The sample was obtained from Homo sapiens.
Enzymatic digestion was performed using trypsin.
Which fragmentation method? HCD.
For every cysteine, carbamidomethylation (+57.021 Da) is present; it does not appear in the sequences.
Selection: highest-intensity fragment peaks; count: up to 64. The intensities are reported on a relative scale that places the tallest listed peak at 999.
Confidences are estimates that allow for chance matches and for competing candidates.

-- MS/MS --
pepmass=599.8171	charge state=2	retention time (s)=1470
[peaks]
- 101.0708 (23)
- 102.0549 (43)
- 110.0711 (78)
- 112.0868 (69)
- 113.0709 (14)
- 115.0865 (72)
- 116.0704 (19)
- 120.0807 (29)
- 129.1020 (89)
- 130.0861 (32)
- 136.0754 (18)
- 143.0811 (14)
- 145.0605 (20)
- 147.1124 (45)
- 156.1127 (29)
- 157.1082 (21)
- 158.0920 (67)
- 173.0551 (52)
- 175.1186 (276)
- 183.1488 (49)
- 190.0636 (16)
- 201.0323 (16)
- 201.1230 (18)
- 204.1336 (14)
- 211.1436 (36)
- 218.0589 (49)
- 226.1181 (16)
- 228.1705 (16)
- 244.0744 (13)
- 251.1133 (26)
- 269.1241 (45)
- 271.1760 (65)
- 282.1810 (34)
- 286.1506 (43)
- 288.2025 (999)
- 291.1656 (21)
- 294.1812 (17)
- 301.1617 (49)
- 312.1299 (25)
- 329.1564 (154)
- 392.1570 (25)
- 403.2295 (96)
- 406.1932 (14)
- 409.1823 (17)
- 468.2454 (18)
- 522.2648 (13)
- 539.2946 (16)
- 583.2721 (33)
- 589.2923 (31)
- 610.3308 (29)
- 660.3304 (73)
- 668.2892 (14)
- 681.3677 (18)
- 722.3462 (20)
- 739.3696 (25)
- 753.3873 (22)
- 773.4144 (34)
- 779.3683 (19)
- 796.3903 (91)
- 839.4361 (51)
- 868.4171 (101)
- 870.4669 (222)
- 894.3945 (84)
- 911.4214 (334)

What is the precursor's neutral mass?
Mass (neutral) 1197.620 Da, computed as (m/z − 1.00728) × 2.

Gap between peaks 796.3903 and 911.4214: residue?
The interval measures 115.0311 and matches aspartate (D), residue mass 115.0269.

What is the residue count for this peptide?
It contains 10 residues.

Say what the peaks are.
- 175.12: y1 +R
- 288.20: y2 +L
- 403.23: y3 +D
- 589.29: y5 +AD
- 660.33: y6 +A
- 773.41: y7 +L
- 870.47: y8 +P
- 173.06: b1 +(+43.01)-E
- 329.16: b2 +R
- 539.29: b4 +PL
- 610.33: b5 +A
- 681.37: b6 +A
- 796.39: b7 +D
- 911.42: b8 +D
- 157.11: y1-H2O
- 158.09: y1-NH3
- 271.18: y2-NH3
- 312.13: b2-NH3
- 409.18: b3-NH3
- 522.26: b4-NH3
- 779.37: b7-NH3
- 894.39: b8-NH3
- 145.06: a1
- 301.16: a2
- 115.09: internal AA-CO
- 143.08: internal AA
- 183.15: internal PL-CO
- 211.14: internal PL
- 282.18: internal PLA
- 468.25: internal PLAAD
- 583.27: internal PLAADD
- 102.05: immonium E
- 112.09: immonium R-NH3

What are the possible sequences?
(+43.01)-ERPLAADDLR
Probability correct: 0.99

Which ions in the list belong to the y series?
y1, y2, y3, y5, y6, y7 and y8.

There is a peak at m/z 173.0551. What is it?
It is b1 at m/z 173.0551: the first residue (E), charge 1+.

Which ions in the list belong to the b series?
b1, b2, b4, b5, b6, b7 and b8.

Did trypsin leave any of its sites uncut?
It has none.